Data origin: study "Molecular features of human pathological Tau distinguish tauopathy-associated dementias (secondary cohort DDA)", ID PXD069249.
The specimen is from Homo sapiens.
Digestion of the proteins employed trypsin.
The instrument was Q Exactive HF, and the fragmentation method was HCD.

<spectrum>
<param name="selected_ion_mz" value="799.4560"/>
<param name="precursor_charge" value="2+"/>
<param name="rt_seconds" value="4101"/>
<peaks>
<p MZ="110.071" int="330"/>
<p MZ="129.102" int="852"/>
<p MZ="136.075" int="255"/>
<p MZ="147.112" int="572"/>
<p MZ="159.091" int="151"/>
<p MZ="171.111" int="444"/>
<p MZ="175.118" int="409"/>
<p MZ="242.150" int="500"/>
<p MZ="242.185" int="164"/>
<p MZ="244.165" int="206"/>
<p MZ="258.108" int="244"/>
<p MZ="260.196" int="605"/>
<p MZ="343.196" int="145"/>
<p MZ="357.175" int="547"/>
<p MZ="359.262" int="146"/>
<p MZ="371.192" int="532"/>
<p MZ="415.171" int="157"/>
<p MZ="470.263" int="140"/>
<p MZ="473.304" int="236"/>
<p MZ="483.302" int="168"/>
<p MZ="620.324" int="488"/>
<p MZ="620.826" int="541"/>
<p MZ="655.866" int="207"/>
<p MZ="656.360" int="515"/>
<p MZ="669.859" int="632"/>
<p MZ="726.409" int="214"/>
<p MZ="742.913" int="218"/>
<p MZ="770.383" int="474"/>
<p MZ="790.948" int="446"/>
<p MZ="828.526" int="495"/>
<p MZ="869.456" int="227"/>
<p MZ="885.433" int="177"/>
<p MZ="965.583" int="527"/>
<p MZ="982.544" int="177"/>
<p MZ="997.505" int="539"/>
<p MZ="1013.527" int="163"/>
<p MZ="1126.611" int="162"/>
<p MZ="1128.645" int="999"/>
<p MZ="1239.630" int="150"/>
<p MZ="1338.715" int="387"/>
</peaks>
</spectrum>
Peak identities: 147.11 (y1 +K) | 260.20 (y2 +I) | 359.26 (y3 +V) | 473.30 (y4 +N) | 828.53 (y7 +NLK) | 965.58 (y8 +H) | 483.30 (y8++) | 1128.65 (y9 +Y) | 742.91 (y13++) | 171.11 (b2 +IG) | 242.15 (b3 +A) | 371.19 (b4 +E) | 470.26 (b5 +V) | 770.38 (b7 +YH) | 997.51 (b9 +NL) | 1239.63 (b11 +KN) | 620.32 (b11++) | 1338.72 (b12 +V) | 669.86 (b12++) | 726.41 (b13++ +I) | 129.10 (y1-H2O) | 242.19 (y2-H2O) | 343.20 (a4) | 790.95 (parent-NH3++) | 258.11 (int(GAE)) | 357.18 (int(GAEV)) | 415.17 (int(YHN)) | 110.07 (immonium H) | 136.08 (immonium Y) | 620.83 (b11++ isotope)
Rank 1: IGAEVYHNLKNVIK, probability 99%
Modifications: none | Chemical formula: C73H120N20O20 | Calculated mass: 1596.8988 Da | Matched intensity: 84% | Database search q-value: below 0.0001 | Protein: Alpha-enolase (ENO1, P06733) | Position in protein: 184-197 | Precursor neutral mass: 1596.897 Da